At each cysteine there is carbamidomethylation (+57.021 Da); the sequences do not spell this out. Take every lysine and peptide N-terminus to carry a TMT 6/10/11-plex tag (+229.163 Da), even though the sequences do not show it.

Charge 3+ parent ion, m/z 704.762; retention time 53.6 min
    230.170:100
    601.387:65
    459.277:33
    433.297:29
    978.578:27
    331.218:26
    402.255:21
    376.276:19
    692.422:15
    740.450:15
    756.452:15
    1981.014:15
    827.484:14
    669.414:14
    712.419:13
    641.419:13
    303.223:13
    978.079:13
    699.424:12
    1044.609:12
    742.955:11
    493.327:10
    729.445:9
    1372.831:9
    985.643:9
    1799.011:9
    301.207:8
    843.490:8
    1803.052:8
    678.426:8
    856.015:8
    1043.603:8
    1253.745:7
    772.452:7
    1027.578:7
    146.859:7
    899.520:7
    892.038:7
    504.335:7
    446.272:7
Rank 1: TAGPIASAQKQPAGK 99%
PTMs: only the fixed ones; Chemical formula: C85[13C]12H165N22[15N]3O26; Calculated monoisotopic mass: 2111.2671 Da; Matched intensity: 68%; Bonds covered: 11 of 14; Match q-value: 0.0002; Source protein: Microtubule-associated protein 4 (MAP4, P27816); Organism: Homo sapiens; Measured neutral mass: 2111.264 Da; Residues the ladder does not order: P4-I5, A8-K10
Marked peaks: y1 = 376.276; y2 = 433.297; y3 = 504.335; y4 = 601.387; y5 = 729.445; y9 = 1372.831; y13 2+ = 856.015; b1 = 331.218; b2 = 402.255; b3 = 459.277; b5 = 669.414; b6 = 740.450; b7 = 827.484; b10 2+ = 692.422; b11 2+ = 756.452; y5-NH3 = 712.419; a1 = 303.223; a5 = 641.419; intact tag = 230.170

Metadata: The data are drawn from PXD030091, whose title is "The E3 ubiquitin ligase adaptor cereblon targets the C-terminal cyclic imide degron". The study's record names Homo sapiens and Bos taurus. Sample details: strain: HEK293T; material: cells. Cleavage enzyme: trypsin. Precursors were fragmented using HCD; instrument: Orbitrap Fusion Lumos.